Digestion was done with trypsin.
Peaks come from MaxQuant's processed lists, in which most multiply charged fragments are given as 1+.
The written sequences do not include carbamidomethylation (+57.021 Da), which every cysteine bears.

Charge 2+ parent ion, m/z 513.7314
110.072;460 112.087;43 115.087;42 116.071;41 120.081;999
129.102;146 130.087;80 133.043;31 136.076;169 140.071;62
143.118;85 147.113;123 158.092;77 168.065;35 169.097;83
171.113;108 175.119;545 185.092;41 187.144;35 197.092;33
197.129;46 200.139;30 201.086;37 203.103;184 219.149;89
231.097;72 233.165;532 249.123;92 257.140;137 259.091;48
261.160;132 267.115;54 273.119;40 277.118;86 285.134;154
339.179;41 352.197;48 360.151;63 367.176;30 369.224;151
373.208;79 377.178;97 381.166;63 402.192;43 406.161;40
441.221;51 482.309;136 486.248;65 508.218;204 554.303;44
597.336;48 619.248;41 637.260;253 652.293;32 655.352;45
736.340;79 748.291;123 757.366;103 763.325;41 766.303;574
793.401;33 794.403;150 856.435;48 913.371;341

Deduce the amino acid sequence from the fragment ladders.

Converting the precursor at m/z 513.7314 (2+) to neutral mass gives 1025.448 Da.

The y ladder begins at 19.018 (water plus a proton) and is read from the C-terminus:
y1 175.119: +156.101 = R
y3 377.178: +202.059 = a gap (could be A + M, or D + S, in either order)
y4 508.218: +131.040 = M
y5 637.260: +129.042 = E
y6 766.303: +129.043 = E
y7 913.371: +147.068 = F
Mass difference, last y ion to MH+: 113.08 = L/I

Combined: LFEEM{202.059}R. These steps give only the mass of each gap. Leu and Ile weigh the same, so both are written L.

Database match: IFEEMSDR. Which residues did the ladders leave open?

202.059 Da is SD, whose residues add up to 202.059.
Total: 1025.449 Da calculated, 1025.448 Da from the precursor.

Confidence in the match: confident
Identified fragments:
175.119: y(1)
377.178: y(3)
508.218: y(4)
637.260: y(5)
766.303: y(6)
913.371: y(7)
261.160: b(2)
158.092: y(1)-NH3
273.119: y(2)-NH3
360.151: y(3)-NH3
619.248: y(5)-H2O
748.291: y(6)-H2O
233.165: a(2)
231.097: internal EE-CO
249.123: internal FE-CO
259.091: internal EE
277.118: internal FE
406.161: internal FEE
112.087: Imm-R-NH3
120.081: Imm-F